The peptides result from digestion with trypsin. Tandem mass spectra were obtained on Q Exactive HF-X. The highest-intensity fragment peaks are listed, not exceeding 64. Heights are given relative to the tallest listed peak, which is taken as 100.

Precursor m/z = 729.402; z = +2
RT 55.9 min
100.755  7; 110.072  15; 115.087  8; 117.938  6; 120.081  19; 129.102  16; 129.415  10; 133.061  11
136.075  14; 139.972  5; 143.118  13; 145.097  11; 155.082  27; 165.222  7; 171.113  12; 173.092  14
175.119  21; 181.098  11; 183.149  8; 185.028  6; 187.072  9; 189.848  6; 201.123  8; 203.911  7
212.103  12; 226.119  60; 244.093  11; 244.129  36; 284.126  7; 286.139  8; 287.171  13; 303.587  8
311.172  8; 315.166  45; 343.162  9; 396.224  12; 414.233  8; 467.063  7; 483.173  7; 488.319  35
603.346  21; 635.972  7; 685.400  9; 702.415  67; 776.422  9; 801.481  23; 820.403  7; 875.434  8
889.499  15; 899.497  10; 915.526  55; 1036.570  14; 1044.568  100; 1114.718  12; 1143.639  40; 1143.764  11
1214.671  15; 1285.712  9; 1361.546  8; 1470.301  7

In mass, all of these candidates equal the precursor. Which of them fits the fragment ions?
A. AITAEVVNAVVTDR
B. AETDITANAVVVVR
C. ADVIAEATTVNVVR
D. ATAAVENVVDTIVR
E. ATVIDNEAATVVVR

The peptide is ATAAVENVVDTIVR (D). b and y ions matched: 1 for A, 1 for B, 3 for C, 14 for D and 3 for E.

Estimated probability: 0.99
What each peak is:
  143.12 AV-CO internal
  145.10 a2
  155.08 b2-H2O
  171.11 AV internal
  173.09 b2
  175.12 y1
  226.12 b3-H2O
  244.09 EN internal
  244.13 b3
  287.17 a4
  315.17 b4
  343.16 VEN internal
  396.22 b5-H2O
  414.23 b5
  488.32 y4
  603.35 y5
  702.42 y6
  801.48 y7
  915.53 y8
  1044.57 y9
  1143.64 y10
  1214.67 y11
  1285.71 y12